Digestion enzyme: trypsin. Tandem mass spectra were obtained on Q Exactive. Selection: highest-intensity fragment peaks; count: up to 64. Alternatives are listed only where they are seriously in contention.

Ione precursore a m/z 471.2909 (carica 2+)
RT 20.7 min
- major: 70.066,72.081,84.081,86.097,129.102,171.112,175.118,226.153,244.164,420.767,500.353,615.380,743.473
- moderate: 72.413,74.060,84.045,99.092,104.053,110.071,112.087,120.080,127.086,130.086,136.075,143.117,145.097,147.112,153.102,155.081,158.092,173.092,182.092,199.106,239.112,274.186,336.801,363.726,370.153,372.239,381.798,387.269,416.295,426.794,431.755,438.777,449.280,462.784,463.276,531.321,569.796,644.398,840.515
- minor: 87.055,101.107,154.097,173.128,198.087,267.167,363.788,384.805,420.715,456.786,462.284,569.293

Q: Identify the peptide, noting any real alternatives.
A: TPKDLIVR
Est. probability: 0.99

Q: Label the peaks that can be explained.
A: immonium P = 70.066, immonium V = 72.081, a1+ = 74.060, immonium K-NH3 = 84.081, immonium L/I = 86.097, immonium K = 101.107, immonium R-NH3 = 112.087, y1-NH3+ = 158.092, a2+ = 171.112, y1+ = 175.118, b2+ = 199.106, internal PK = 226.153, y2+ = 274.186, y6-NH3++ = 363.726, y6++ = 372.239, y3+ = 387.269, y7++ = 420.767, precursor-H2O++ = 462.284, y4+ = 500.353, y5+ = 615.380, y6+ = 743.473

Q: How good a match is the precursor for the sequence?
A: Error in ppm: -3.5 (calculated m/z 471.2926).

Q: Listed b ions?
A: b2.